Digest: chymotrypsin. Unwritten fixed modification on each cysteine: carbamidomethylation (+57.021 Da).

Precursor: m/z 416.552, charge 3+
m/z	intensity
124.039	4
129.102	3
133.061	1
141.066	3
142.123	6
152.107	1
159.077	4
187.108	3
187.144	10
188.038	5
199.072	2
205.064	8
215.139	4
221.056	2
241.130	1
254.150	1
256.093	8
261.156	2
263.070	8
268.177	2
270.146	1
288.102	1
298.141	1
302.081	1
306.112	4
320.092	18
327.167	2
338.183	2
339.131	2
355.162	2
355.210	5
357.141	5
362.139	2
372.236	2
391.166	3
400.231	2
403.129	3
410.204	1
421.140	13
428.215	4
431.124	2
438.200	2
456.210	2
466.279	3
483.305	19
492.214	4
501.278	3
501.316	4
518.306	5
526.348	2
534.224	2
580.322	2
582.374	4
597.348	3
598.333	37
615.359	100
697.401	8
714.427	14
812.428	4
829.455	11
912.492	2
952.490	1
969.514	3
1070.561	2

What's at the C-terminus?
Asparagine [N].

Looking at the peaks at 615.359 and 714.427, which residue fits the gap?
With a residue mass of 99.068, valine (V) matches the gap of 99.068.

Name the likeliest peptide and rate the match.
ITGM(+15.99)DVPTRKN, probability 0.99

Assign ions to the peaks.
133.061 is y1 +N; 261.156 is y2 +K; 518.306 is y4 +TR; 615.359 is y5 +P; 714.427 is y6 +V; 829.455 is y7 +D; 215.139 is b2 +IT; 534.224 is b5 +GM(+15.99)D; 400.231 is y3-NH3; 501.278 is y4-NH3; 597.348 is y5-H2O; 598.333 is y5-NH3; 697.401 is y6-NH3; 812.428 is y7-NH3; 912.492 is y8-CH4SO; 969.514 is y9-CH4SO; 1070.561 is y10-CH4SO; 254.150 is b3-H2O; 187.144 is a2; 141.066 is internal-TG-H2O; 159.077 is internal-TG; 205.064 is internal-GM(+15.99); 263.070 is internal-M(+15.99)D; 288.102 is internal-TGM(+15.99)-H2O; 306.112 is internal-TGM(+15.99); 320.092 is internal-GM(+15.99)D; 355.210 is internal-PTR; 362.139 is internal-M(+15.99)DV; 421.140 is internal-TGM(+15.99)D; 483.305 is internal-PTRK

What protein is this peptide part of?
NADH dehydrogenase [ubiquinone] iron-sulfur protein 3, mitochondrial (nuo-2, Q86NC2), residues 111 to 121.